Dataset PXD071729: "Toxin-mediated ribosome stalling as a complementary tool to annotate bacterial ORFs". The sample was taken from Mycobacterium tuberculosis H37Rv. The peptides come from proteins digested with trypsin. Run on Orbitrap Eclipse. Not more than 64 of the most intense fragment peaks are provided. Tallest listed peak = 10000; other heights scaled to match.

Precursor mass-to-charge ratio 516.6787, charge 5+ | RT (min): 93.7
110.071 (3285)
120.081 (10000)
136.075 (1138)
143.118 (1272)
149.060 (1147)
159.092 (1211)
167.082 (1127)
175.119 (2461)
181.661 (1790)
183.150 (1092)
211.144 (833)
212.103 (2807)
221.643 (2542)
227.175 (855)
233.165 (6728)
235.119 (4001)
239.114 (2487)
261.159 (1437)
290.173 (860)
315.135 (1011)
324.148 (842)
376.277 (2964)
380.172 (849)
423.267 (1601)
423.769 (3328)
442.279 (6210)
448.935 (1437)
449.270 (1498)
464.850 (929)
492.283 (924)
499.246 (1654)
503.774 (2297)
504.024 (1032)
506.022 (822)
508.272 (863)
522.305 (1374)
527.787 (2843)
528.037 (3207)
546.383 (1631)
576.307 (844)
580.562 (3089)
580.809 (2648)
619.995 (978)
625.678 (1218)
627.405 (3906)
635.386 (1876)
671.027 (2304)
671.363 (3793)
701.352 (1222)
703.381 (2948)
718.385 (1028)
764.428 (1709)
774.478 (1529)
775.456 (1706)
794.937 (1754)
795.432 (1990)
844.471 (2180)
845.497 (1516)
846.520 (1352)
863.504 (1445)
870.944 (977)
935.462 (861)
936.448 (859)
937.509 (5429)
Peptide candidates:
* FLPNPHWVDELRPLTGQHPAVR - confident
PTMs: none; Error: +0.5 ppm; Bond coverage: 11 of 21; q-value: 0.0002; Neutral mass: 2578.357 Da
Annotation: 120.081 = immonium F | 233.165 = a2 | 442.279 = y4 | 937.509 = y16²⁺ | 671.363 = y17³⁺+i | 110.071 = immonium H | 703.381 = y18³⁺ | 221.643 = y4²⁺ | 175.119 = y1 | 671.027 = y17³⁺ | 844.471 = y15²⁺ | 795.432 = y14²⁺+i | 794.937 = y14²⁺ | 764.428 = y7 | 449.270 = y12³⁺+i | 261.159 = b2 | 448.935 = y12³⁺ | 159.092 = immonium W | 290.173 = y5²⁺